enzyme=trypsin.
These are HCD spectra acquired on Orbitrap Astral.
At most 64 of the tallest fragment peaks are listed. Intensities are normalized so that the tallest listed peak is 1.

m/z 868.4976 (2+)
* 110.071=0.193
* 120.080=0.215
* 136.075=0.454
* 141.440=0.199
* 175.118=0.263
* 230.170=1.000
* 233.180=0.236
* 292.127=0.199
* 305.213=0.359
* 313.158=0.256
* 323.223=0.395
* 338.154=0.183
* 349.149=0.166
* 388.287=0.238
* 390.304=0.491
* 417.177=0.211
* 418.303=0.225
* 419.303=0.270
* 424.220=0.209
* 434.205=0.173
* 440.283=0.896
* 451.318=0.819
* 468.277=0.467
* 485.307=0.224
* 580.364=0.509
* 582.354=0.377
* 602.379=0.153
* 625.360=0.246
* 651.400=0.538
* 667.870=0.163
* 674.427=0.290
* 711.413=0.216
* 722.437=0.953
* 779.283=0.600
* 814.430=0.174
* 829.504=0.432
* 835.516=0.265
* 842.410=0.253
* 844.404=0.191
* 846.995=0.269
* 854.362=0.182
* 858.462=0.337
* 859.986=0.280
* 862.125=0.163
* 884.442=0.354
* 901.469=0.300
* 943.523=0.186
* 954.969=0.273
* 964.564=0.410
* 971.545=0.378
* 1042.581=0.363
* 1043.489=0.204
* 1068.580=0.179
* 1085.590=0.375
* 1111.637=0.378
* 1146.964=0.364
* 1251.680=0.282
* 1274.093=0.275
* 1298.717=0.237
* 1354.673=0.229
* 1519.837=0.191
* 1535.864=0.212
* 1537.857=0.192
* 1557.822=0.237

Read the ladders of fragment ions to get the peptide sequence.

The neutral mass calculated from the precursor m/z 868.4976 and charge 2+ is 1734.981 Da.

y series | from C-terminus | start H2O + H+ (19.018):
y1 451.318: +432.300 = K(+304.21)
y2 580.364: +129.046 = E
y3 651.400: +71.036 = A
y4 722.437: +71.037 = A
y5 835.516: +113.079 = L/I
y6 964.564: +129.048 = E
y7 1111.637: +147.073 = F
Remaining mass between the last y ion and MH+: 624.35 = unidentified residues

From the N-terminus, the b series, with one proton (1.007) as its origin:
b1 468.277: +467.270 = Y with the terminal +304.21
b2 625.360: +157.083 = R(+0.98)
b4 901.469: +276.109 = a gap, perhaps E + F
b6 1085.590: +184.121 = a gap, perhaps A + L/I
The whole peptide (MH+ - H2O) lies 632.39 above the last b ion, matching unidentified residues

Answer: the peptide is [+304.2071]-YR[+0.9840]FEIAAEK[+304.2071], with calculated mass 1734.980 Da. The steps do not tell L from I, so the letters chosen there are not shown by the ladders.

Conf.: 0.90
Peak labels: 120.080 is imm(F) | 136.075 is imm(Y) | 305.213 is tag ion | 434.205 is internal-R[+0.9840]FE | 440.283 is a1 | 451.318 is y1 | 468.277 is b1 | 580.364 is y2 | 625.360 is b2 | 651.400 is y3 | 722.437 is y4 | 835.516 is y5 | 859.986 is p-NH3²⁺ | 884.442 is b4-NH3 | 901.469 is b4 | 964.564 is y6 | 1068.580 is b6-NH3 | 1085.590 is b6 | 1111.637 is y7 | 1251.680 is y8-NH3